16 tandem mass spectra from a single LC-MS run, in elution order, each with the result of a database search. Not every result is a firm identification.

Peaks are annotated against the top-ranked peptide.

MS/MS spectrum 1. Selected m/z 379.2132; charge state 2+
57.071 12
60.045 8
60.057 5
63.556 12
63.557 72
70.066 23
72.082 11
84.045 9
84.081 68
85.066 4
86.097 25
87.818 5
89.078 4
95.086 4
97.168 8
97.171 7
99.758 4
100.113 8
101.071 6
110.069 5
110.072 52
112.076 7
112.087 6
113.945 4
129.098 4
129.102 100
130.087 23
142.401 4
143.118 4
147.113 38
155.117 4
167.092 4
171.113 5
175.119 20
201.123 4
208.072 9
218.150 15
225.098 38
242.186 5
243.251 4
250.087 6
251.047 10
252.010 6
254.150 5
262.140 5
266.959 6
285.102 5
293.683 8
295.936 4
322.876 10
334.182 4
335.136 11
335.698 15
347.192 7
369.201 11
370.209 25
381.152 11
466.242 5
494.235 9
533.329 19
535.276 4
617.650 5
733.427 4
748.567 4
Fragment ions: y1 +K (147.113) | y2 +A (218.150) | y5 +TTI (533.329) | y6 2+ +H (335.698) | b2 +SH (225.098) | y1-H2O (129.102) | y1-NH3 (130.087) | y2-NH3 (201.123) | a1 (60.045) | p-H2O 2+ (370.209) | K-NH3 immonium (84.081) | L/I immonium (86.097) | H immonium (110.072)
Candidate: SHTTIAK
Estimated probability: 0.60
Not ruled out: none of these (0.40)

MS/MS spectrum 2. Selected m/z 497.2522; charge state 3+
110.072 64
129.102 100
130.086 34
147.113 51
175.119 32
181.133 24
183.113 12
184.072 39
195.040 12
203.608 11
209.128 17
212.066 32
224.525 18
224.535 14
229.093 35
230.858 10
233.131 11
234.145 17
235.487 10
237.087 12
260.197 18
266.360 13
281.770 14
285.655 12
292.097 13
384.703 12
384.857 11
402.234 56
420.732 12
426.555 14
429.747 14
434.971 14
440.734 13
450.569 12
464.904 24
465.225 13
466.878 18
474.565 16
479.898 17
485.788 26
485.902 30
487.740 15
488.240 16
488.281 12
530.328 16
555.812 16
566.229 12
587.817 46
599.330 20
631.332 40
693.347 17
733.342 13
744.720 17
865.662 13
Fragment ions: y1 +K (147.113) | y4 +PTG (402.234) | y5 +K (530.328) | y9 2+ (485.788) | y11 2+ +GM(+15.99) (587.817) | y12 2+ +S (631.332) | b2 +NN (229.093) | y1-H2O (129.102) | y1-NH3 (130.086) | y8-NH3 2+ (420.732) | y12-CH4SO 2+ (599.330) | b2-NH3 (212.066) | SGM(+15.99) internal (292.097)
Candidate: NNSGM(+15.99)LQQAKPTGK
Estimated probability: 0.90

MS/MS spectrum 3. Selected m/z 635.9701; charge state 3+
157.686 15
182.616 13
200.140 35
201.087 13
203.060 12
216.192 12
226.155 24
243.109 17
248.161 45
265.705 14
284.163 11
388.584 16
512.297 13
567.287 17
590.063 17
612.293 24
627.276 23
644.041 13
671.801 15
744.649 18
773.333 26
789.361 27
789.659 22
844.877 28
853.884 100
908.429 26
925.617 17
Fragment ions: y2 +TK (248.161) | y8 (908.429) | y10 2+ +PK (567.287) | y14 2+ (789.361) | y15 2+ +E (853.884) | y16 3+ +K (612.293) | b2 +AK (200.140) | b7 (773.333) | y15-H2O 2+ (844.877) | EA internal (201.087) | PK internal (226.155)
Candidate: AKEDEAEPKTETEAETK
Estimated probability: 0.90

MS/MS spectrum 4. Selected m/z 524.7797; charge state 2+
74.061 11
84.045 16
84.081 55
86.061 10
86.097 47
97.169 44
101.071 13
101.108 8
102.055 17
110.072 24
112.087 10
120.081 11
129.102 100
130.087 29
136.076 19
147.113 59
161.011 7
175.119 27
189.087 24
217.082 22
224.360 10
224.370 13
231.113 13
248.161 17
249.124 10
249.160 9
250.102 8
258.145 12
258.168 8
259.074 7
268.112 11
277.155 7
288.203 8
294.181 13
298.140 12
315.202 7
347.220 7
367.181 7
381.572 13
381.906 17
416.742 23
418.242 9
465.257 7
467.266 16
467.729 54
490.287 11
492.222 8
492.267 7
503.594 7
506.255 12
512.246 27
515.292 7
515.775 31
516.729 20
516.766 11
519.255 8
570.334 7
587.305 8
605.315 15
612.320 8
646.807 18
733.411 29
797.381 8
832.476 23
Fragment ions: y1 +K (147.113) | y4 +TLE (490.287) | y5 +D (605.315) | y6 +K (733.411) | y7 +V (832.476) | y7 2+ (416.742) | y8 2+ +T (467.266) | b2 +DT (217.082) | y1-H2O (129.102) | y1-NH3 (130.087) | y2-H2O (258.145) | y5-H2O (587.305) | b3-H2O (298.140) | a2 (189.087) | p-H2O 2+ (515.775) | T immonium (74.061) | E-H2O immonium (84.045) | K-NH3 immonium (84.081) | L/I immonium (86.097) | K immonium (101.108) | E immonium (102.055)
Candidate: DTVKDTLEK
Estimated probability: 0.98

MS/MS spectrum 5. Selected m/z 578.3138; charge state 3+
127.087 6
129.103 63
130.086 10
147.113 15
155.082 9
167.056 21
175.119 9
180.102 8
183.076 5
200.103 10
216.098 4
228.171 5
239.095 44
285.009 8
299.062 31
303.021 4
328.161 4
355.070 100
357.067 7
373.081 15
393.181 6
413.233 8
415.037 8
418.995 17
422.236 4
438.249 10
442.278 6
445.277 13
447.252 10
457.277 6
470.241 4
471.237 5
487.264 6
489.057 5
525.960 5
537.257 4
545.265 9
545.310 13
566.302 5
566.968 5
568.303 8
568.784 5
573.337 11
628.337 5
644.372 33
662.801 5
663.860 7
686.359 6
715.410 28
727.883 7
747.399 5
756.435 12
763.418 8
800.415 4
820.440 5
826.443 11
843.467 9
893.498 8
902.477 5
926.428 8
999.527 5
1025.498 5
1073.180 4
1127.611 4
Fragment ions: nothing assigned
Candidate: not identified

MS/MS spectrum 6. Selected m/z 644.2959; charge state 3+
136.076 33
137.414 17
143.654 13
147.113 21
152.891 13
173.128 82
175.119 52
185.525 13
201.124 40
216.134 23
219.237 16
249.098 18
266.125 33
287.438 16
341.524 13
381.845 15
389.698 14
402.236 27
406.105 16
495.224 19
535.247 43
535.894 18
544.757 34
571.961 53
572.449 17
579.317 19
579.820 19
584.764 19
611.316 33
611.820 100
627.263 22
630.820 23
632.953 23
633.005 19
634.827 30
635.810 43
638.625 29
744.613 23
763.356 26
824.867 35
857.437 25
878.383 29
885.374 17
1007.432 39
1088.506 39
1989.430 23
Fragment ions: y1 +R (175.119) | y5 (535.247) | y7 +DI (763.356) | y8 +D (878.383) | y9 +E (1007.432) | b2 +HQ (266.125) | b10 2+ (584.764) | y15-NH3 2+ (824.867) | b2-NH3 (249.098) | p-NH3 3+ (638.625)
Candidate: HQQDSLSKEDDISESGR
Estimated probability: 0.90

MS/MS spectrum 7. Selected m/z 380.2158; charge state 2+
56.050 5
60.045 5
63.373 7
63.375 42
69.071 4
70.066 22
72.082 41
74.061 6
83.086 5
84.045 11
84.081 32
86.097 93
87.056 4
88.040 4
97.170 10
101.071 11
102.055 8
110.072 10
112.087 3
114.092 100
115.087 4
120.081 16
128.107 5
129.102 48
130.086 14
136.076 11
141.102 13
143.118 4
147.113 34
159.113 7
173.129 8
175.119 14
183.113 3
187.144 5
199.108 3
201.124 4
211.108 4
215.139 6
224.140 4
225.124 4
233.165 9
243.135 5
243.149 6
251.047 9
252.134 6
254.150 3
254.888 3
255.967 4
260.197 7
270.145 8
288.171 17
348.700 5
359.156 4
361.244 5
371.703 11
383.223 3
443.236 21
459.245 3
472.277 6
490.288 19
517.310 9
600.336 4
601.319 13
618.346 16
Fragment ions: y1 +K (147.113) | y2 +I (260.197) | y3 +T (361.244) | y4 +E (490.288) | b2 +TP (199.108) | b3 +A (270.145) | y1-H2O (129.102) | y1-NH3 (130.086) | y4-H2O (472.277) | b3-H2O (252.134) | a1 (74.061) | p-NH3 2+ (371.703) | P immonium (70.066) | E-H2O immonium (84.045) | K-NH3 immonium (84.081) | L/I immonium (86.097) | E immonium (102.055)
Candidate: TPAETIK
Estimated probability: 0.70
Not ruled out: none of these (0.30)

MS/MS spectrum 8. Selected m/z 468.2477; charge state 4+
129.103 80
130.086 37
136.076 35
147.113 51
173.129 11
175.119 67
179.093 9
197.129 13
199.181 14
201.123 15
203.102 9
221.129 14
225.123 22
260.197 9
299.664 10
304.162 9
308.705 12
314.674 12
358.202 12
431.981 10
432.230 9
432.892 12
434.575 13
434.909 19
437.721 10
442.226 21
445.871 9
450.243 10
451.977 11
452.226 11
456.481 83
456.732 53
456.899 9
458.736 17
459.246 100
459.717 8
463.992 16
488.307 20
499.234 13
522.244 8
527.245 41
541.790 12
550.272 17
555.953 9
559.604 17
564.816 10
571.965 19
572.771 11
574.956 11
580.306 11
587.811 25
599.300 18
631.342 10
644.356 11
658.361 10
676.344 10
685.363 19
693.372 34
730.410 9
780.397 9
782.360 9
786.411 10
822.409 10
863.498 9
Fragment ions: nothing assigned
Candidate: no peptide assigned

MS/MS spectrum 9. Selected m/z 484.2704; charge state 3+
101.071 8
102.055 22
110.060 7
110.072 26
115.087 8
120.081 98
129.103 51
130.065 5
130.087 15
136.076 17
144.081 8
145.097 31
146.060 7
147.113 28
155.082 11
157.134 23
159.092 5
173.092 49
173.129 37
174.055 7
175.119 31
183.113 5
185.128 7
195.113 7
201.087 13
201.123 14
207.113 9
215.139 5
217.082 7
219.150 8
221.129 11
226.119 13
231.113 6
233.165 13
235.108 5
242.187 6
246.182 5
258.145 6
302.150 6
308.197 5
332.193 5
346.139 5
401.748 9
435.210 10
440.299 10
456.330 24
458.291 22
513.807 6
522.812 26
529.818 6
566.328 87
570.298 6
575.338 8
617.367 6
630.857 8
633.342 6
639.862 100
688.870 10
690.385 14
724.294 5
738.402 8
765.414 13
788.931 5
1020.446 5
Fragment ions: y1 +R (175.119) | y7 2+ (401.748) | y8 2+ +I (458.291) | y9 2+ +E (522.812) | y10 2+ +S (566.328) | y11 2+ +F (639.862) | y12 2+ +T (690.385) | b2 +AT (173.092) | y9-H2O 2+ (513.807) | y11-H2O 2+ (630.857) | b2-H2O (155.082) | b3-H2O (302.150) | a2 (145.097) | TV-CO internal (173.129) | TV-H2O internal (183.113) | TV internal (201.123) | FS-CO internal (207.113) | IT internal (215.139) | SE internal (217.082) | FS internal (235.108) | E immonium (102.055) | F immonium (120.081)
Candidate: ATFSEITTVAVRR
Estimated probability: 0.95

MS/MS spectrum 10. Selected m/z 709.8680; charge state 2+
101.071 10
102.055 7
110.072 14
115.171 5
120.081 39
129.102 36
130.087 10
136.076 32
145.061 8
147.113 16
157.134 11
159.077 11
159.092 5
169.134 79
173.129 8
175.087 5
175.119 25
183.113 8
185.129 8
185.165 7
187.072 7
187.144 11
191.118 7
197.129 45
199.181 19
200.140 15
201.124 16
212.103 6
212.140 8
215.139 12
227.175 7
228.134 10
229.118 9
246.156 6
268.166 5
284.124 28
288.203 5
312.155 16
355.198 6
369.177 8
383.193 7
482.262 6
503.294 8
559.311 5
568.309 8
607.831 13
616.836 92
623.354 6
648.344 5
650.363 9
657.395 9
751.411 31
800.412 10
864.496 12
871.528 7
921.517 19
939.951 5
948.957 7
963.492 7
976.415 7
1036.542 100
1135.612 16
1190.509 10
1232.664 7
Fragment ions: nothing assigned
Candidate: no peptide assigned

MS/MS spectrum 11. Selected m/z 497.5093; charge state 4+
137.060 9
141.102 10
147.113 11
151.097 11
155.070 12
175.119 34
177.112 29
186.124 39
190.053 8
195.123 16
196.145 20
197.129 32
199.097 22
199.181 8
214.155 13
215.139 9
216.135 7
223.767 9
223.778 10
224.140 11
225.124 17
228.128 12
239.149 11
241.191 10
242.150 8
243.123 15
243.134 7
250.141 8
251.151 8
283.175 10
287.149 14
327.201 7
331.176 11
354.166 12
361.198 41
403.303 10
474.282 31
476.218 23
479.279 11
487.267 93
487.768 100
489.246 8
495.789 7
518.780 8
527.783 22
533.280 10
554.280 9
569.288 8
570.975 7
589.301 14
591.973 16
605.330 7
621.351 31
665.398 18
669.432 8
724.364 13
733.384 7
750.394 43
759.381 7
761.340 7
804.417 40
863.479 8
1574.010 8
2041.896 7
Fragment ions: y1 +K (147.113) | y3 +KK (403.303) | y5 +FD (665.398) | y8 2+ +M(+15.99)EL (527.783) | y12 3+ (554.280) | y13 3+ +L (591.973) | b3 +NVL (327.201) | y8-H2O 2+ (518.780) | a2 (186.124)
Candidate: NVLHQC(+125.05)IM(+15.99)ELFDKKK
Estimated probability: 0.45
Not ruled out: YSKPGSDRFVFLLC(+125.05)TK at M+1 (0.25); none of these (0.30)

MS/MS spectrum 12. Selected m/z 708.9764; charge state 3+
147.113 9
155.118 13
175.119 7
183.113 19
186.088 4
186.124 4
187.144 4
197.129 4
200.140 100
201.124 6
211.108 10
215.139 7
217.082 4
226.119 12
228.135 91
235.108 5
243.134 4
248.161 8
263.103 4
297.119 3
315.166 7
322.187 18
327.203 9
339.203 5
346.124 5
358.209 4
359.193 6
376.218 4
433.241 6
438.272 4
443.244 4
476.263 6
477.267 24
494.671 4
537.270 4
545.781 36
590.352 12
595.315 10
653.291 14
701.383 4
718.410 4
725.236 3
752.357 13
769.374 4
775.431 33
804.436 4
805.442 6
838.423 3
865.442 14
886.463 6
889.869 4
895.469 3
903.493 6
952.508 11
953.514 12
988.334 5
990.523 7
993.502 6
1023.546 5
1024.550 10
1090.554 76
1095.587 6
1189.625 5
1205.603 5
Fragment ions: nothing assigned
Candidate: unassigned
A peptide near this m/z would explain some peaks: LNVPQLVSEDFR, charge 2, m/z 708.88; its peaks: y1 (175.119) | b2 (228.135) | y2 (322.187) | b3 (327.203) | y5 (653.291) | y6 (752.357) | y7 (865.442) | y8 (993.502) | y9 (1090.554) | y10 (1189.625)

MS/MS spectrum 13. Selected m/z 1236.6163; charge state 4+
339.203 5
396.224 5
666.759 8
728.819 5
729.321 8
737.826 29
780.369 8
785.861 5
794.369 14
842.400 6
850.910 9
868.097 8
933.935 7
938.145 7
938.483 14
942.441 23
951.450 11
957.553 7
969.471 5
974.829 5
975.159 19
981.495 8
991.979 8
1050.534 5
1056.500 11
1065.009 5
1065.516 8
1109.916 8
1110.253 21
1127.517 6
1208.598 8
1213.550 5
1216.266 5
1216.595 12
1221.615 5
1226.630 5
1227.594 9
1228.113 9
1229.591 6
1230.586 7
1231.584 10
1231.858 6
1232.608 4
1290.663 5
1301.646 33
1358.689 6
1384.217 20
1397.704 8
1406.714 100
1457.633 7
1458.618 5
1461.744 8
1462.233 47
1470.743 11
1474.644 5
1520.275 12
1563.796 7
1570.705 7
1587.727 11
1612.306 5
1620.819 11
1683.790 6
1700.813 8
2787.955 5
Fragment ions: nothing assigned
Candidate: no reliable match

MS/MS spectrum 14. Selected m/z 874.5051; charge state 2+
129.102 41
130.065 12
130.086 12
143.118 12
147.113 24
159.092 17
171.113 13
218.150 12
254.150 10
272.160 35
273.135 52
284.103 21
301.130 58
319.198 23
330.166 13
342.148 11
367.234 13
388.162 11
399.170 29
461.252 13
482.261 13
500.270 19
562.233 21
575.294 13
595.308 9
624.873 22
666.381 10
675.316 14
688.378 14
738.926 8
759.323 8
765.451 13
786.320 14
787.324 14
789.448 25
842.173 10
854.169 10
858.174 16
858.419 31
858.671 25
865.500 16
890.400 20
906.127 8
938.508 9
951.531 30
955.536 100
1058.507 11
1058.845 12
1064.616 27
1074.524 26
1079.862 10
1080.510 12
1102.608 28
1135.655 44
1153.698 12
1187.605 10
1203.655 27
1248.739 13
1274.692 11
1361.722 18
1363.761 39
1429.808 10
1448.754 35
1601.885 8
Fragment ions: nothing assigned
Candidate: unassigned
A peptide near this m/z would explain some peaks: NWSSATFPGILNWQK, charge 2, m/z 874.95; its peaks: y1 (147.113) | b2 (301.130) | b3 (388.162) | y3 (461.252) | y4 (575.294) | y5 (688.378) | y8 (955.536) | y9 (1102.608) | y10 (1203.655) | y11 (1274.692) | y12 (1361.722) | y13 (1448.754)

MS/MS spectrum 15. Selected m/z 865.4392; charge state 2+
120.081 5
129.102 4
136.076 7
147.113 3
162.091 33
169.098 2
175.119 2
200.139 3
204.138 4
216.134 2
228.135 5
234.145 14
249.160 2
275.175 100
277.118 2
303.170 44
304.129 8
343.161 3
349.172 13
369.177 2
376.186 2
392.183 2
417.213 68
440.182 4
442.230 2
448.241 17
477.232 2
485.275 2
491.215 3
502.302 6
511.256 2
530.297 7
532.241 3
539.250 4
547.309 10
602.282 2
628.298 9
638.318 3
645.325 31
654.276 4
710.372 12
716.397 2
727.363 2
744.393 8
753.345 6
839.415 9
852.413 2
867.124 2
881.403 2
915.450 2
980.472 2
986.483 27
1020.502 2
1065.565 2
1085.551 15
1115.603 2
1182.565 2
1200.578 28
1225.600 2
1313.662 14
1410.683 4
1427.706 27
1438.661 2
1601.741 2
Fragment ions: nothing assigned
Candidate: none found

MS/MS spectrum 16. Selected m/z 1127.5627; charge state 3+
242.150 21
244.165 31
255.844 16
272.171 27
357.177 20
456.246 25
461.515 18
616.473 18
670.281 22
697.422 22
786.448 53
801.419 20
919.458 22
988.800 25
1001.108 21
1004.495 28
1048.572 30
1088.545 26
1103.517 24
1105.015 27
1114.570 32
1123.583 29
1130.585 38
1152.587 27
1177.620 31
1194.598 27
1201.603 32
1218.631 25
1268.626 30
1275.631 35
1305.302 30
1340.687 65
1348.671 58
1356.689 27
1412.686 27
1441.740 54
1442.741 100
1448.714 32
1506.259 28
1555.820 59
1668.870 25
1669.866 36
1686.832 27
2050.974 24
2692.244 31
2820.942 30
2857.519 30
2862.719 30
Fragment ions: nothing assigned
Candidate: not identified

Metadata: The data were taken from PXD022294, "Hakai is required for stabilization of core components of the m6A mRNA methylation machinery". The sample was prepared from Drosophila melanogaster. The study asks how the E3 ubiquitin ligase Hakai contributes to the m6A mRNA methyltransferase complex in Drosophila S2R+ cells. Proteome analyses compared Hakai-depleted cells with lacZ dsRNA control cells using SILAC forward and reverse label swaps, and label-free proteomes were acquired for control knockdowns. The sample: strain: S2R+; material: cells; genotype: control knockdown (lacZ dsRNA). The protease used was trypsin. Fragment spectra were generated by HCD and measured on Q Exactive Plus.